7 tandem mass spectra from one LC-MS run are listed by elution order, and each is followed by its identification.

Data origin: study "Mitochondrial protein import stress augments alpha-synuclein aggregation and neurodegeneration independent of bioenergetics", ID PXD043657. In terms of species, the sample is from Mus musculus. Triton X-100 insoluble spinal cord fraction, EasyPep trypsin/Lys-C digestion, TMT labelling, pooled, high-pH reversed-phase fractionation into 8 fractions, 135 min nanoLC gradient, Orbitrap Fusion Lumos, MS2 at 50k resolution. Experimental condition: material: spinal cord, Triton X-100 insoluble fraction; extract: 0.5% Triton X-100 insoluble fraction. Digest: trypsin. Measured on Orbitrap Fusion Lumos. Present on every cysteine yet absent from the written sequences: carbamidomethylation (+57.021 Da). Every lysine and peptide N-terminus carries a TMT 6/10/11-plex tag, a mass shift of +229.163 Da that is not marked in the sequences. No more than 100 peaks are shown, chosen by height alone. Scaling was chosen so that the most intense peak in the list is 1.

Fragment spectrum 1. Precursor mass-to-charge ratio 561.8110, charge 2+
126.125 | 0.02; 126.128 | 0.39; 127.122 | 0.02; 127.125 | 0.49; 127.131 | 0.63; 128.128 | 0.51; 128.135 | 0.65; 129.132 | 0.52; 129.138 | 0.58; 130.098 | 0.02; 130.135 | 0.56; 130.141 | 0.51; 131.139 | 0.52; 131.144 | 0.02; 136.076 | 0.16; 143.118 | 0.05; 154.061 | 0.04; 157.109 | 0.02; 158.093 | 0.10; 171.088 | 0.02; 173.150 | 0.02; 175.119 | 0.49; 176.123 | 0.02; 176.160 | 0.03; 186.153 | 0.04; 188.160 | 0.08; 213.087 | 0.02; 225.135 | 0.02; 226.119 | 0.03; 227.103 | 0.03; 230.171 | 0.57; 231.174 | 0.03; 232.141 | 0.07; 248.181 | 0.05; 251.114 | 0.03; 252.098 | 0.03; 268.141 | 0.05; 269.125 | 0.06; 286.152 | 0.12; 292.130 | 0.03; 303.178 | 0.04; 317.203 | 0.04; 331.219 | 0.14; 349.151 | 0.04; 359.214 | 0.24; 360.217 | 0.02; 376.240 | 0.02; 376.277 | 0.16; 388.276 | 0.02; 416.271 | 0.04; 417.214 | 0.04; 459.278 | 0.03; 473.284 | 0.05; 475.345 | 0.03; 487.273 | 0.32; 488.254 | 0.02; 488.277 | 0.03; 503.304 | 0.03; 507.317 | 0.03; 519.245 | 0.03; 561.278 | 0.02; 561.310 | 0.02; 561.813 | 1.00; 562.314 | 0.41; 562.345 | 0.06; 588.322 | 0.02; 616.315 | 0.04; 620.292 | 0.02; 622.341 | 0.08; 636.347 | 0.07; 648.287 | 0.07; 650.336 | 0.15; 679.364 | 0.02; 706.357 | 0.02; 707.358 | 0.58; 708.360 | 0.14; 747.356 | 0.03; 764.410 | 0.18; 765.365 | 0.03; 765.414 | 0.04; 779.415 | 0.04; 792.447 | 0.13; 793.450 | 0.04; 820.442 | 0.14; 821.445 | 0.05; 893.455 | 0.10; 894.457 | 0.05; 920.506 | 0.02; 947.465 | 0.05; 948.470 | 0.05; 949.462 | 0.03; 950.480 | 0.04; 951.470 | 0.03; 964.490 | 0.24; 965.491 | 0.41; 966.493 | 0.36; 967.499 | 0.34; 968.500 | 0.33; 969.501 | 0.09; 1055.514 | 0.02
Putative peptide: EQYGIQR (prob. 0.99)
Chemical formula: C46[13C]4H80N13[15N]O15
Monoisotopic mass: 1121.6032 Da
Intensity explained: 75%
Matched peaks:
reporter 126.125
reporter 126.128
reporter 127.122
reporter 127.125
reporter 127.131
reporter 128.128
reporter 128.135
reporter 129.132
reporter 129.138
reporter 130.135
reporter 130.141
reporter 131.139
reporter 131.144
imm. Y 136.076
y1-H2O 157.109
y1-NH3 158.093
y1 175.119
y1 isotope 176.123
cleaved tag 230.171
cleaved tag isotope 231.174
y2-NH3 286.152
internal QY 292.130
y2 303.178
a1 331.219
internal QYG 349.151
b1 359.214
b1 isotope 360.217
a2 459.278
y4 473.284
b2 487.273
b2 isotope 488.277
p^2+ 561.813
p^2+ isotope 562.314
a3 622.341
y5 636.347
b3 650.336
a4 679.364
b4 707.358
b4 isotope 708.360
y6 764.410
y6 isotope 765.414
a5 792.447
a5 isotope 793.450
b5 820.442
b5 isotope 821.445

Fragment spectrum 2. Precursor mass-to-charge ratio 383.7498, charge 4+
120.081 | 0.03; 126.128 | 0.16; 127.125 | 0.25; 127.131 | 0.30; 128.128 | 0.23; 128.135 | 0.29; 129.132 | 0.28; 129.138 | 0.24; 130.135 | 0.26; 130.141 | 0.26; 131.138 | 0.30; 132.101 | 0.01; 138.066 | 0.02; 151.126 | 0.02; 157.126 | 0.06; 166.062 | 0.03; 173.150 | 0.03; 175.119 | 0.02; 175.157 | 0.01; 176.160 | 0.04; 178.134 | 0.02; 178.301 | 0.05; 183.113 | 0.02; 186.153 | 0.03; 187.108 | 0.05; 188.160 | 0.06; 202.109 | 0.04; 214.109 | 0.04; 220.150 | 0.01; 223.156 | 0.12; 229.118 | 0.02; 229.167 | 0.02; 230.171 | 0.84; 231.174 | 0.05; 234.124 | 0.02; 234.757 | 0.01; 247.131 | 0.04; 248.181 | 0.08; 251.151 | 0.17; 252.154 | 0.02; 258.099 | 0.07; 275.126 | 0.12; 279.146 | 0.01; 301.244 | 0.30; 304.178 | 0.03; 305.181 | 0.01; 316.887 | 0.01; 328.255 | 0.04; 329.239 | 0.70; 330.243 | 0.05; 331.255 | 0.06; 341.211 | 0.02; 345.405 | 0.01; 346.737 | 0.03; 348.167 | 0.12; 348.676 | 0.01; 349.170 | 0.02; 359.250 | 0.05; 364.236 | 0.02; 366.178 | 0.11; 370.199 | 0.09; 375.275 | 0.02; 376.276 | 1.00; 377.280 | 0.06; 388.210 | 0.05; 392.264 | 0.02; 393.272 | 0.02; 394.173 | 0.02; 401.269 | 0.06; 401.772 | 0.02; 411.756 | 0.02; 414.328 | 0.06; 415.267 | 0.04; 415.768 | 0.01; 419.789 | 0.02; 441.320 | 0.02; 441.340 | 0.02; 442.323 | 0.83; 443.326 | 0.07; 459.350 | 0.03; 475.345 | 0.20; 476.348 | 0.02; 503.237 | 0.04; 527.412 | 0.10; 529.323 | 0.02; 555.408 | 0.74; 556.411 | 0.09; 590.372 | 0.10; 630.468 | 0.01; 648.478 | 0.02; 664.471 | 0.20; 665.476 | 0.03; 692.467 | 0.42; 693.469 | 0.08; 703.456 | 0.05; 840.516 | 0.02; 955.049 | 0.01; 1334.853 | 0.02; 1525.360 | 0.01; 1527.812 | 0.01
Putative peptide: VLLHHLDVK (prob. 0.99)
Chemical formula: C66[13C]8H124N16[15N]2O16
Monoisotopic mass: 1530.9652 Da
Intensity explained: 86%
Source protein: Neural cell adhesion molecule L1 (L1cam, P11627)
Taxon: Mus musculus
Matched peaks:
reporter 126.128
reporter 127.125
reporter 127.131
reporter 128.128
reporter 128.135
reporter 129.132
reporter 129.138
reporter 130.135
reporter 130.141
reporter 131.138
internal LH-CO 223.156
internal LD 229.118
cleaved tag 230.171
cleaved tag isotope 231.174
internal HH-CO 247.131
internal LH 251.151
internal LH isotope 252.154
internal HH 275.126
a1 301.244
b1 329.239
b1 isotope 330.243
b4^2+ 346.737
y1-NH3 359.250
internal LLH 364.236
internal HLD 366.178
y1 376.276
y1 isotope 377.280
internal LHH 388.210
y5-H2O^2+ 411.756
a2 414.328
b5^2+ 415.267
b5^2+ isotope 415.768
b2 442.323
b2 isotope 443.326
y2 475.345
y2 isotope 476.348
internal HHLD 503.237
a3 527.412
b7^2+ 529.323
b3 555.408
b3 isotope 556.411
y3 590.372
a4 664.471
a4 isotope 665.476
b4 692.467
b4 isotope 693.469
y4 703.456
y5 840.516

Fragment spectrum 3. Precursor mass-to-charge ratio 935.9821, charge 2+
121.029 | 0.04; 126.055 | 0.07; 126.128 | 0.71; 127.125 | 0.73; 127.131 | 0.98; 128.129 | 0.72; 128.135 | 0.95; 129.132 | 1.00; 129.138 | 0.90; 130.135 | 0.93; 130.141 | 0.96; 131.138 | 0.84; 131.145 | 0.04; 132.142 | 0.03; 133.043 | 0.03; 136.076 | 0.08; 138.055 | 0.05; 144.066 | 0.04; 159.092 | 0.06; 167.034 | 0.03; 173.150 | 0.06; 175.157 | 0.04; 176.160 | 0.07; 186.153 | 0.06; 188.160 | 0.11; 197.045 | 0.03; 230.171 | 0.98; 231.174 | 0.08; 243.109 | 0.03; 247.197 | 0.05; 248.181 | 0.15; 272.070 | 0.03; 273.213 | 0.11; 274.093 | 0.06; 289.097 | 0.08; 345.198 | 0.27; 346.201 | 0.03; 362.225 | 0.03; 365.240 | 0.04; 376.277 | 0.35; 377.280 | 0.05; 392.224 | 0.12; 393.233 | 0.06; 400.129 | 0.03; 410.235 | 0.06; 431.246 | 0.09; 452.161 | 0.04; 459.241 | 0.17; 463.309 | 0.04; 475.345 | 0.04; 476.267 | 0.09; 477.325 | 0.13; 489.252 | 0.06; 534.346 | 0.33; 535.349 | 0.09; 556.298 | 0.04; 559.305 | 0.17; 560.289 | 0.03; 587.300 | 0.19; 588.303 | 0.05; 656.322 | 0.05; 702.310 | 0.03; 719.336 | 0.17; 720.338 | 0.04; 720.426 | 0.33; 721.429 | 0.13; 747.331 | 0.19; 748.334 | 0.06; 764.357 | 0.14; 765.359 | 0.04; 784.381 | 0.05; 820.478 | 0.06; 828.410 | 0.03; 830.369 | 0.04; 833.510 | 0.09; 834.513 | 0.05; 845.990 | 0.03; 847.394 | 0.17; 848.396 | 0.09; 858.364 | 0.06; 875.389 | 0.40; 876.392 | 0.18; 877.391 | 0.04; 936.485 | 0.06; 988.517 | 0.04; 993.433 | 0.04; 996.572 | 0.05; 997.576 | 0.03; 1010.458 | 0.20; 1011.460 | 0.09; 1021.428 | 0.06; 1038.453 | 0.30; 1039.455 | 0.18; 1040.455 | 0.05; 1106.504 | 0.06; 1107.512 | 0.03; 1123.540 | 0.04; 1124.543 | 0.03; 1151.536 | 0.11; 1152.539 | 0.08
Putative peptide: DNQCQYIWGTK (prob. 0.99)
Chemical formula: C77[13C]8H129N19[15N]2O24S
Monoisotopic mass: 1869.9449 Da
Intensity explained: 87%
Source protein: Disintegrin and metalloproteinase domain-containing protein 23 (Adam23, Q9R1V7)
Taxon: Mus musculus
Matched peaks:
reporter 126.128
reporter 127.125
reporter 127.131
reporter 128.129
reporter 128.135
reporter 129.132
reporter 129.138
reporter 130.135
reporter 130.141
reporter 131.138
reporter 131.145
reporter isotope 132.142
imm. C(cam) 133.043
imm. Y 136.076
imm. W 159.092
cleaved tag 230.171
cleaved tag isotope 231.174
internal NQ 243.109
internal QC 289.097
b1 345.198
b1 isotope 346.201
y1 376.277
y1 isotope 377.280
a2 431.246
internal CQY 452.161
b2 459.241
y2 477.325
y3 534.346
y3 isotope 535.349
a3 559.305
b3 587.300
b3 isotope 588.303
a4 719.336
a4 isotope 720.338
y4 720.426
y4 isotope 721.429
b4 747.331
b4 isotope 748.334
y5 833.510
y5 isotope 834.513
a5 847.394
a5 isotope 848.396
b5-NH3 858.364
b5 875.389
b5 isotope 876.392
b5 2nd isotope 877.391
y6 996.572
y6 isotope 997.576
a6 1010.458
a6 isotope 1011.460
b6-NH3 1021.428
b6 1038.453
b6 isotope 1039.455
b6 2nd isotope 1040.455
a7 1123.540
a7 isotope 1124.543
b7 1151.536
b7 isotope 1152.539

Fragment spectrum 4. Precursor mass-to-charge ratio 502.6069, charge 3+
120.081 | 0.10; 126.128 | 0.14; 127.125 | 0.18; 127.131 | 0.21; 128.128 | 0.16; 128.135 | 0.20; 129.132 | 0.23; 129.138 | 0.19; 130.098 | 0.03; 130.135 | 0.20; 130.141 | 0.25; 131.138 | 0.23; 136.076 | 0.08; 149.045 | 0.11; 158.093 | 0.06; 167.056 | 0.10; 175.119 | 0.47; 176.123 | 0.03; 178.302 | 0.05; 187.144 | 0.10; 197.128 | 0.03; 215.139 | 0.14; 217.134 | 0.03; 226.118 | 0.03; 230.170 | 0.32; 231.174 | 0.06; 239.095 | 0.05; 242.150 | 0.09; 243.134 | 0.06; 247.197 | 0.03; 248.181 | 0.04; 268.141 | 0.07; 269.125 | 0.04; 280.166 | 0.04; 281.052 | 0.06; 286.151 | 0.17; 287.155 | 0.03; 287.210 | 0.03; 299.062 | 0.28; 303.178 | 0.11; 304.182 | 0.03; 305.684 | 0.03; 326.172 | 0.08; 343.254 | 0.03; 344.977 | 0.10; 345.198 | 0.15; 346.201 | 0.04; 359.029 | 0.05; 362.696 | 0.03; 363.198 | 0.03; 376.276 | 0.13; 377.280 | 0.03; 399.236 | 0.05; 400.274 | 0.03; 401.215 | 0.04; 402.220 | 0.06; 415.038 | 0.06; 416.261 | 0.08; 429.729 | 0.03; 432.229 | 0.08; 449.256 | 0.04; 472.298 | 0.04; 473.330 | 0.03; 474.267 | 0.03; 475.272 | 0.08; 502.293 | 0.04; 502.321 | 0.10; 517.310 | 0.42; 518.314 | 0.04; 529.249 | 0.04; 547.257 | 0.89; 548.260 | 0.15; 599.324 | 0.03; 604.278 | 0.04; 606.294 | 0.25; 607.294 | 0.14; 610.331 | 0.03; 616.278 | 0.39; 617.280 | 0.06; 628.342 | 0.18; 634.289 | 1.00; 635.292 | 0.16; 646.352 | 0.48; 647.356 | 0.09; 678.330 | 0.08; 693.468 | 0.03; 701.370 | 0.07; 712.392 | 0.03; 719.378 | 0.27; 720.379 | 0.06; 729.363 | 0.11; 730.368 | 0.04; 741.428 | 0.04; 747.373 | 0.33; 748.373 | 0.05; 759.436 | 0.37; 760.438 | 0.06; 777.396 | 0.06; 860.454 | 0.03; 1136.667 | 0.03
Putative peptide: DSDSILETLQR (prob. 0.99)
Chemical formula: C60[13C]4H109N16[15N]O24
Monoisotopic mass: 1504.7936 Da
Intensity explained: 79%
Source protein: NADH dehydrogenase [ubiquinone] flavoprotein 2, mitochondrial (Ndufv2, Q9D6J6)
Taxon: Mus musculus
Matched peaks:
reporter 126.128
reporter 127.125
reporter 127.131
reporter 128.128
reporter 128.135
reporter 129.132
reporter 129.138
reporter 130.135
reporter 130.141
reporter 131.138
y1-NH3 158.093
y1 175.119
y1 isotope 176.123
internal TL-CO 187.144
internal TL-H2O 197.128
internal TL 215.139
cleaved tag 230.170
cleaved tag isotope 231.174
internal LQ 242.150
internal LE 243.134
y2-NH3 286.151
y2-NH3 isotope 287.155
y2 303.178
y2 isotope 304.182
b1 345.198
b1 isotope 346.201
y3-NH3 399.236
y3 416.261
b2 432.229
y4 517.310
y4 isotope 518.314
b3-H2O 529.249
b3 547.257
b3 isotope 548.260
a4 606.294
a4 isotope 607.294
b4-H2O 616.278
b4-H2O isotope 617.280
y5-H2O 628.342
b4 634.289
b4 isotope 635.292
y5 646.352
y5 isotope 647.356
a5 719.378
a5 isotope 720.379
b5-H2O 729.363
b5-H2O isotope 730.368
y6-H2O 741.428
b5 747.373
b5 isotope 748.373
y6 759.436
y6 isotope 760.438
b6 860.454

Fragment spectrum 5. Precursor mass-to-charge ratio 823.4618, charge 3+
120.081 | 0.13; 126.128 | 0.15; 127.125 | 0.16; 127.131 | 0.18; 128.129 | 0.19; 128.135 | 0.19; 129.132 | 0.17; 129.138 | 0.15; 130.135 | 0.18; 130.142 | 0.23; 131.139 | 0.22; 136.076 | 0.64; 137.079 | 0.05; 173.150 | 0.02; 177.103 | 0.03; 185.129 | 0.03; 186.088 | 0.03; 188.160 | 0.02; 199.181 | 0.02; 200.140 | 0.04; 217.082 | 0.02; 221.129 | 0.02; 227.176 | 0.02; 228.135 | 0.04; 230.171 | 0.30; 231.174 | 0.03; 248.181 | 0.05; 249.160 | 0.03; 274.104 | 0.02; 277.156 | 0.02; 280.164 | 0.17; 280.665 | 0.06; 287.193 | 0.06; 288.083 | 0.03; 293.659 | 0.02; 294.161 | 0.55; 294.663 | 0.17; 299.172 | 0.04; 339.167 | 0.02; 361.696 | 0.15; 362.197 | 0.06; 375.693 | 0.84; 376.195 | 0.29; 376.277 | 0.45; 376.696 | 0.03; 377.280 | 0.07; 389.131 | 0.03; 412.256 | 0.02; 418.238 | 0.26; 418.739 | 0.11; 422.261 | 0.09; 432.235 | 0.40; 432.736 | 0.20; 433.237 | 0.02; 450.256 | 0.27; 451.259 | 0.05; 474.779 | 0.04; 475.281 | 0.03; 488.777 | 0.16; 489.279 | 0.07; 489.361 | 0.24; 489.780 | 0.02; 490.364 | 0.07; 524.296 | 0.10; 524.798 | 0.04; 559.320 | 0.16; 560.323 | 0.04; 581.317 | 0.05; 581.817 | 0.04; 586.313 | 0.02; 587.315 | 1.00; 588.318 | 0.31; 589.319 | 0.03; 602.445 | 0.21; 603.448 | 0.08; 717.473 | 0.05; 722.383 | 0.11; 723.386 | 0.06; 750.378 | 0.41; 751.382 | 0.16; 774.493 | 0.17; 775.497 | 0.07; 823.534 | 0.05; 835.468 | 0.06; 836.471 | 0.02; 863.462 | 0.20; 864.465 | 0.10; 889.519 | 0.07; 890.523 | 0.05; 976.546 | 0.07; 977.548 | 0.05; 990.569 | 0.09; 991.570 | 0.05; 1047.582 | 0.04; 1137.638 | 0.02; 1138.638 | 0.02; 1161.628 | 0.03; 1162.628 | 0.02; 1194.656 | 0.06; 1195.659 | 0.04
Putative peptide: GYHYIIANLGFTDGDLLK (prob. 0.99)
Chemical formula: C110[13C]8H180N24[15N]2O31
Monoisotopic mass: 2467.3517 Da
Intensity explained: 91%
Source protein: Glutamate receptor 2 (Gria2, P23819)
Taxon: Mus musculus
Matched peaks:
imm. F 120.081
reporter 126.128
reporter 127.125
reporter 127.131
reporter 128.129
reporter 128.135
reporter 129.132
reporter 129.138
reporter 130.135
reporter 130.142
reporter 131.139
imm. Y 136.076
imm. Y isotope 137.079
internal IA 185.129
internal AN 186.088
internal II-CO 199.181
internal NL-CO 200.140
internal TD 217.082
internal II 227.176
internal NL 228.135
cleaved tag 230.171
cleaved tag isotope 231.174
internal YI-CO 249.160
internal TDG 274.104
internal YI 277.156
b1 287.193
internal DGD 288.083
b3^2+ 294.161
b3^2+ isotope 294.663
internal IAN 299.172
b4^2+ 375.693
b4^2+ isotope 376.195
y1 376.277
b4^2+ 2nd isotope 376.696
y1 isotope 377.280
internal TDGD 389.131
internal IIAN 412.256
a2 422.261
b5^2+ 432.235
b5^2+ isotope 432.736
b5^2+ 2nd isotope 433.237
b2 450.256
b2 isotope 451.259
b6^2+ 488.777
b6^2+ isotope 489.279
y2 489.361
b6^2+ 2nd isotope 489.780
y2 isotope 490.364
b7^2+ 524.296
b7^2+ isotope 524.798
a3 559.320
a3 isotope 560.323
b8^2+ 581.317
b8^2+ isotope 581.817
b3 587.315
b3 isotope 588.318
b3 2nd isotope 589.319
y3 602.445
y3 isotope 603.448
y4 717.473
a4 722.383
a4 isotope 723.386
b4 750.378
b4 isotope 751.382
y5 774.493
y5 isotope 775.497
a5 835.468
a5 isotope 836.471
b5 863.462
b5 isotope 864.465
y6 889.519
y6 isotope 890.523
b6 976.546
b6 isotope 977.548
y7 990.569
y7 isotope 991.570
b7 1047.582
y8 1137.638
y8 isotope 1138.638
b8 1161.628
b8 isotope 1162.628
y9 1194.656
y9 isotope 1195.659

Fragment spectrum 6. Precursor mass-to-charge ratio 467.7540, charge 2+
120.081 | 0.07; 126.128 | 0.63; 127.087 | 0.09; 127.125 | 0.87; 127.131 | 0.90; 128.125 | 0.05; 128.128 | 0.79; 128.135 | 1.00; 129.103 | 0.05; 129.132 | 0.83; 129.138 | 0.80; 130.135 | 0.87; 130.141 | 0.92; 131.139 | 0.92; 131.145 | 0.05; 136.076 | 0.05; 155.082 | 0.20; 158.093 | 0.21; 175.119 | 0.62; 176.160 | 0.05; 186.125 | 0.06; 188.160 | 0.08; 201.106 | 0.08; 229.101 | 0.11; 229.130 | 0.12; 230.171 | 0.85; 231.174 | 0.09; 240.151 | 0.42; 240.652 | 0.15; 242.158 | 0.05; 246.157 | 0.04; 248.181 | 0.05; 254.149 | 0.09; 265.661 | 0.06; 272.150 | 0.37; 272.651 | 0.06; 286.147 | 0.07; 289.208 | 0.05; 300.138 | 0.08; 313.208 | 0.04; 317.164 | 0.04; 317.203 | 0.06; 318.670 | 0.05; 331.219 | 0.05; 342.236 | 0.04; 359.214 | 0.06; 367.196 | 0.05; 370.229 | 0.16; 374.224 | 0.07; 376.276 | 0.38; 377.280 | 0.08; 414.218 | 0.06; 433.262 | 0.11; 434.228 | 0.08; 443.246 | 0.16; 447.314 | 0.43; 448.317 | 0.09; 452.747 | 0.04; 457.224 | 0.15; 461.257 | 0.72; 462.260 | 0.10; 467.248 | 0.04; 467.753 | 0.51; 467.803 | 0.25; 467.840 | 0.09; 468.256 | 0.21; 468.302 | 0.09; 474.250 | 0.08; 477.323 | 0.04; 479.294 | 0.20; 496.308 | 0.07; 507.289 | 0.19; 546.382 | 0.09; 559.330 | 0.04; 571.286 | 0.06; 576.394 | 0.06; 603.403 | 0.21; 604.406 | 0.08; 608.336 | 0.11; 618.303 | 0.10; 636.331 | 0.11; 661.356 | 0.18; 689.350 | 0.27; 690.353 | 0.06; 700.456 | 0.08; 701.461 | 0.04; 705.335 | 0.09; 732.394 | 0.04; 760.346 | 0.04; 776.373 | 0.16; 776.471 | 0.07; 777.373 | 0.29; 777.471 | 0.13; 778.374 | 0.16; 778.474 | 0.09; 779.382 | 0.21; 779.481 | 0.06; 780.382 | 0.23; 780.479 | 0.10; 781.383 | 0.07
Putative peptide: SGSPMAR (prob. 0.95)
Chemical formula: C35[13C]4H68N11[15N]O12S
Monoisotopic mass: 933.4905 Da
Intensity explained: 64%
Source protein: Myelin basic protein (Mbp, P04370)
Taxon: Mus musculus
Matched peaks:
reporter 126.128
reporter 127.125
reporter 127.131
reporter 128.125
reporter 128.128
reporter 128.135
reporter 129.132
reporter 129.138
reporter 130.135
reporter 130.141
reporter 131.139
reporter 131.145
y1-NH3 158.093
y1 175.119
y2-NH3 229.130
cleaved tag 230.171
cleaved tag isotope 231.174
y2 246.157
a1 289.208
internal PMA 300.138
b1 317.203
b2 374.224
a3 433.262
b3-H2O 443.246
y4-NH3 457.224
b3 461.257
b3 isotope 462.260
p^2+ 467.753
p^2+ isotope 468.256
y4 474.250
y6 618.303
a5 661.356
b5 689.350
b5 isotope 690.353

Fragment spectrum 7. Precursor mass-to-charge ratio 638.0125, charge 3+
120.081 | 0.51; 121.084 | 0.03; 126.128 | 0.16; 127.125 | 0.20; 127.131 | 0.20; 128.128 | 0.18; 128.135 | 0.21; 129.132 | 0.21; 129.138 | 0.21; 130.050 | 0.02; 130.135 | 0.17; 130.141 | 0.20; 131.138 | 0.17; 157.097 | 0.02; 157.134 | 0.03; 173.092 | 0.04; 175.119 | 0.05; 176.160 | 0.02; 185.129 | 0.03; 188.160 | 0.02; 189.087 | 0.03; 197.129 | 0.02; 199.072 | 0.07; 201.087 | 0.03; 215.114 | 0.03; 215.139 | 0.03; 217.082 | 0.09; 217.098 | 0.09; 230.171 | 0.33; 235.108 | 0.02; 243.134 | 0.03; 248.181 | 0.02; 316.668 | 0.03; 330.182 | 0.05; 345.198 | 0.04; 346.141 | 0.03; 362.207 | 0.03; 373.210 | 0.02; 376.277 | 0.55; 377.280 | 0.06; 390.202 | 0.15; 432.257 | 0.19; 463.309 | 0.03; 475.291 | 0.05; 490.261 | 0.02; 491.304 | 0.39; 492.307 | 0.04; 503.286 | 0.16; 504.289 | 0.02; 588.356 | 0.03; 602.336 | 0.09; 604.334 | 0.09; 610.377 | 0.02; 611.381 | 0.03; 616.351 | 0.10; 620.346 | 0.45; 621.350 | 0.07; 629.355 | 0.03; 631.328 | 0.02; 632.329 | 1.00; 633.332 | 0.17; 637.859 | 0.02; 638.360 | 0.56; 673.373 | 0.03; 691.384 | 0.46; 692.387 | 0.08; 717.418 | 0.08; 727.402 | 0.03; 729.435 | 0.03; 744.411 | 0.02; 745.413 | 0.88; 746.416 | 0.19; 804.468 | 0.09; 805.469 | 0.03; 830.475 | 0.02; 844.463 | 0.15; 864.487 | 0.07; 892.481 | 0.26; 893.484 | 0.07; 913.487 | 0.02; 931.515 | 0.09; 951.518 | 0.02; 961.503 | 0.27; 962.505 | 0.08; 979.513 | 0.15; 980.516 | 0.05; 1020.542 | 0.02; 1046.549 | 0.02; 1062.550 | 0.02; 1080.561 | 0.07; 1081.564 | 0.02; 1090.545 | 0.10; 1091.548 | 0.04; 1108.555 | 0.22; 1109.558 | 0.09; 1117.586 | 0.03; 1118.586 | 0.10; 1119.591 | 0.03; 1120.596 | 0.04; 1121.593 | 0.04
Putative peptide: CLELFSELAEDK (prob. 0.99)
Chemical formula: C79[13C]8H140N16[15N]2O27S
Monoisotopic mass: 1911.0065 Da
Intensity explained: 83%
Source protein: Heat shock protein HSP 90-beta (Hsp90ab1, P11499)
Taxon: Mus musculus
Matched peaks:
imm. F 120.081
imm. F isotope 121.084
reporter 126.128
reporter 127.125
reporter 127.131
reporter 128.128
reporter 128.135
reporter 129.132
reporter 129.138
reporter 130.135
reporter 130.141
reporter 131.138
internal LA-CO 157.134
internal AE-CO 173.092
internal LA 185.129
internal SE-CO 189.087
internal SE-H2O 199.072
internal AE 201.087
internal LE-CO 215.139
internal SE 217.082
internal FS-H2O 217.098
cleaved tag 230.171
internal FS 235.108
internal LE 243.134
a1 362.207
y1 376.277
y1 isotope 377.280
b1 390.202
a2 475.291
y2 491.304
y2 isotope 492.307
b2 503.286
b2 isotope 504.289
y3-H2O 602.336
a3 604.334
y3 620.346
y3 isotope 621.350
b3 632.329
b3 isotope 633.332
y4-H2O 673.373
y4 691.384
y4 isotope 692.387
a4 717.418
b4-H2O 727.402
b4 745.413
b4 isotope 746.416
y5 804.468
y5 isotope 805.469
a5 864.487
b5 892.481
b5 isotope 893.484
a6 951.518
b6-H2O 961.503
b6-H2O isotope 962.505
b6 979.513
b6 isotope 980.516
y7 1020.542
a7 1080.561
a7 isotope 1081.564
b7-H2O 1090.545
b7-H2O isotope 1091.548
b7 1108.555
b7 isotope 1109.558